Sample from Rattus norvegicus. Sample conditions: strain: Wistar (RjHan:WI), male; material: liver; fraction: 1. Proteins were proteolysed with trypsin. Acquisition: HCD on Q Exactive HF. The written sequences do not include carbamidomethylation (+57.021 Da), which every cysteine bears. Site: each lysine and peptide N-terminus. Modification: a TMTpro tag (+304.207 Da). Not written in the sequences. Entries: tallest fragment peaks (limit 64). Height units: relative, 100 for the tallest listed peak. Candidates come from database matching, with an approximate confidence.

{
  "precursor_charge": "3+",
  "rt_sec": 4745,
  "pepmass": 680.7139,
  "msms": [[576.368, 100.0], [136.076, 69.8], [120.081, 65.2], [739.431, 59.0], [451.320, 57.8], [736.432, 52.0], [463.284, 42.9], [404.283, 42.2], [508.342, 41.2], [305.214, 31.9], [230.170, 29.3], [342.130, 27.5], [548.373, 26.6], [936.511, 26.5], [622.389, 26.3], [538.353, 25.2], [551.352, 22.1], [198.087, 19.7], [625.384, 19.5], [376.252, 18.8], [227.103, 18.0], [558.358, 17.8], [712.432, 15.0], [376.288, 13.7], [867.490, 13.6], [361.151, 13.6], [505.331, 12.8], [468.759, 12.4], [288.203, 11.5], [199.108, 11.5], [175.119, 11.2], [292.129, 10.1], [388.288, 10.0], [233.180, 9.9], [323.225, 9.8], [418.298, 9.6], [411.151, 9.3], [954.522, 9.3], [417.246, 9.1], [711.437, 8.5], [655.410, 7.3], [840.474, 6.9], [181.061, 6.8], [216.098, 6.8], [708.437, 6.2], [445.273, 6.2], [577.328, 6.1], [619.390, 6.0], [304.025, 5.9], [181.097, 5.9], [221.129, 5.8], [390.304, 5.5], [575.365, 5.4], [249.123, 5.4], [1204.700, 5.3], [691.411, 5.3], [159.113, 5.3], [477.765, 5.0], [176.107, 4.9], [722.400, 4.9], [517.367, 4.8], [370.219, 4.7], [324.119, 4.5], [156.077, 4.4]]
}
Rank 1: ASIYQSVFTNSSK
Confidence: 0.99
Other candidates: none in contention
Chemical formula: C79[13C]14H148N18[15N]4O28 | Monoisotopic mass: 2039.1185 Da | Matched intensity: 56% | Bond coverage: 11 of 12 | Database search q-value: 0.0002 | Neutral mass: 2039.120 Da | Stretches of unproven order: V7-F8
Annotation:
ion	m/z
b3	576.368
immonium Y	136.076
immonium F	120.081
b4	739.431
y1	451.320
b2	463.284
cleaved tag	305.214
a3	548.373
b6-H2O	936.511
y2	538.353
internal QS-H2O	198.087
y3	625.384
b1	376.252
b3-H2O	558.358
b5	867.490
internal YQ	292.129
b6	954.522
a4	711.437
y5	840.474
internal QS	216.098
b2-H2O	445.273
internal FT-CO	221.129
internal FT	249.123
y4-NH3	722.400
y4++	370.219